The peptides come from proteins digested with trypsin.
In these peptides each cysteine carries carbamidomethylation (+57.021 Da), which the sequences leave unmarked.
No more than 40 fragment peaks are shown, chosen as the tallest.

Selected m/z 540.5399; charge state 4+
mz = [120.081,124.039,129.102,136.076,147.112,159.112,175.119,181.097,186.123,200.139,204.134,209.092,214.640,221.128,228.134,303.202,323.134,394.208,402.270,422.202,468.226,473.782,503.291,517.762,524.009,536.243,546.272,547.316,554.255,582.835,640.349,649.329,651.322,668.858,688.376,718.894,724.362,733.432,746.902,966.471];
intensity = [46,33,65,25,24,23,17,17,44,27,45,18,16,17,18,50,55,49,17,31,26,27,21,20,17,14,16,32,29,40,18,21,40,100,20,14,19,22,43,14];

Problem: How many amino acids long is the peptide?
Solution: Number of residues: 21.

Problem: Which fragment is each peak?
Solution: y1 at 147.112; y2 at 204.134; y3 at 303.202; y4 at 402.270; y7 at 733.432; y9²⁺ at 473.782; y10²⁺ at 547.316; y11²⁺ at 582.835; y12²⁺ at 640.349; y13²⁺ at 668.858; y15²⁺ at 746.902; b5 at 554.255; b7 at 724.362; y1-H2O at 129.102; y2-H2O at 186.123; b2-H2O at 209.092; b3-H2O at 323.134; b4-H2O at 422.202; b5-H2O at 536.243; b6-H2O at 649.329; NL-CO internal at 200.139; NL internal at 228.134; imm F at 120.081

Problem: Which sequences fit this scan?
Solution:
1) EPNVNLGVGDAFGRPPHVVGK (confidence 99%)